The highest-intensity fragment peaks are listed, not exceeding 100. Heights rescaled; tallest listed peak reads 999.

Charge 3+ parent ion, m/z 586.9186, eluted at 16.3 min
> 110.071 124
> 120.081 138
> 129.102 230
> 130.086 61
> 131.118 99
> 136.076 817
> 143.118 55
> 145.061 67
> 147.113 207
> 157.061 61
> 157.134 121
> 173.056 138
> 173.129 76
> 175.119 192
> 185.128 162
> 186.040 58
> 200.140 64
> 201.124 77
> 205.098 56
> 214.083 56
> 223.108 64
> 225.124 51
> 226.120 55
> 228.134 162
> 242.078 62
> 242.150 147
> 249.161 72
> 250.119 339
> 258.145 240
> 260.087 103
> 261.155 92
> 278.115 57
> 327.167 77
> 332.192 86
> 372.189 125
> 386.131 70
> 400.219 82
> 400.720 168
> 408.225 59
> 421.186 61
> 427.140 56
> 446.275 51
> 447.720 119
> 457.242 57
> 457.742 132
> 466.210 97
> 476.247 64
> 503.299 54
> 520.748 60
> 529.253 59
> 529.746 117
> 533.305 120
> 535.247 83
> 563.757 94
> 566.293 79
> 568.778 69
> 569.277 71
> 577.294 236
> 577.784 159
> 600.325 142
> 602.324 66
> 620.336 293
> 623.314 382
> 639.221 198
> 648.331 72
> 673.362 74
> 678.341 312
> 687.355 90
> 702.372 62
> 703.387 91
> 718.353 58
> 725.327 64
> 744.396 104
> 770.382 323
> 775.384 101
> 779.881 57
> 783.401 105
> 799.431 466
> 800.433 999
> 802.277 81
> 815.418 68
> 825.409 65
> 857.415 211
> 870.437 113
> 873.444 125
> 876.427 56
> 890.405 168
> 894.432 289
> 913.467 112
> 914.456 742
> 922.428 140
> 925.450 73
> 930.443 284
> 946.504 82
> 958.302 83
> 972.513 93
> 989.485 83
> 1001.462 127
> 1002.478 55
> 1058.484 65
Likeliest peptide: HC(cam)EPDYSSYSSTIGR
Posterior probability: 99%
Modified residues: carbamidomethylation on C2
Monoisotopic mass: 1757.7315 Da
Precursor error: +1.4 ppm
Share of listed intensity explained: 16%
Protein: Properdin (LOC118289100, A0A8D3D3Y0)
Location: 577-591
Species: Scophthalmus maximus
Order not shown by the fragments: H1-E3, P4-D5, T12-G14
Fragment assignments: 110.071 = immonium H; 136.076 = immonium Y; 175.119 = y1; 427.140 = b3; 446.275 = y4; 533.305 = y5; 602.324 = y6-H2O; 620.336 = y6; 639.221 = b5; 783.401 = y7; 802.277 = b6; 870.437 = y8
Likely also present: VTVEAAEAVQR/2 at m/z 586.82, with 201.124 = b2; 673.362 = y6; 744.396 = y7; 873.444 = y8; 972.513 = y9

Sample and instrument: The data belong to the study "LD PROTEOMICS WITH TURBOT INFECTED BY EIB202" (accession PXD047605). The origin of the sample is Scophthalmus maximus. Liver homogenised in sucrose buffer, lipid droplets purified by ultracentrifugation and washing, proteins extracted; 4D label-free LC-MS/MS on Q Exactive HF. Recorded for this sample: material: liver lipid droplets; time: 48 hours post-injection; treatment: PBS injection (control). Protein cleavage by trypsin. Instrument: Q Exactive HF, HCD.